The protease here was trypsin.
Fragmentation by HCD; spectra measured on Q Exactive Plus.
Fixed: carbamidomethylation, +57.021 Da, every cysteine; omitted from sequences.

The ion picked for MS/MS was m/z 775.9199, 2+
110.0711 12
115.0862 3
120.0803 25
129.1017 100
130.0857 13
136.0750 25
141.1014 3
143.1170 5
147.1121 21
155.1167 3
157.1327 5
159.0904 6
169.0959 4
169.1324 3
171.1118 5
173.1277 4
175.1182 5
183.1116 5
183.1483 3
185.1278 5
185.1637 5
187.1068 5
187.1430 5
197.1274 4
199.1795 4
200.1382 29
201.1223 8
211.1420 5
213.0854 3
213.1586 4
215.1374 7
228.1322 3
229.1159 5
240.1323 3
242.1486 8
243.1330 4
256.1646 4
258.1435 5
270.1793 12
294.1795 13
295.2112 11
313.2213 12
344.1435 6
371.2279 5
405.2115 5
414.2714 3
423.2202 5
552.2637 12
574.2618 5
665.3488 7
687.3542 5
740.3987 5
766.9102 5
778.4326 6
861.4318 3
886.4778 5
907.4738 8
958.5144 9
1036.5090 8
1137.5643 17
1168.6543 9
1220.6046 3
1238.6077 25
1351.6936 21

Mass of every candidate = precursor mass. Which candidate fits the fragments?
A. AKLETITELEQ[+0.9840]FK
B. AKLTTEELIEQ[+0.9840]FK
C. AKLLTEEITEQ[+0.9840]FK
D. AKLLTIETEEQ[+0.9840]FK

AKLTTEELIEQ[+0.9840]FK, candidate B.

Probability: 99%
Peak identities: 147.1121 is y1+; 294.1795 is y2+; 423.2202 is y3+; 552.2637 is y4+; 665.3488 is y5+; 778.4326 is y6+; 907.4738 is y7+; 1036.5090 is y8+; 1137.5643 is y9+; 1238.6077 is y10+; 1351.6936 is y11+; 740.3987 is y12++; 200.1382 is b2+; 313.2213 is b3+; 414.2714 is b4+; 886.4778 is b8+; 129.1017 is y1-H2O+; 130.0857 is y1-NH3+; 405.2115 is y3-H2O+; 1220.6046 is y10-H2O+; 183.1116 is b2-NH3+; 295.2112 is b3-H2O+; 766.9102 is p-H2O++; 187.1430 is internal-LT-CO; 197.1274 is internal-LT-H2O; 215.1374 is internal-LT; 243.1330 is internal-EL; 120.0803 is imm(F)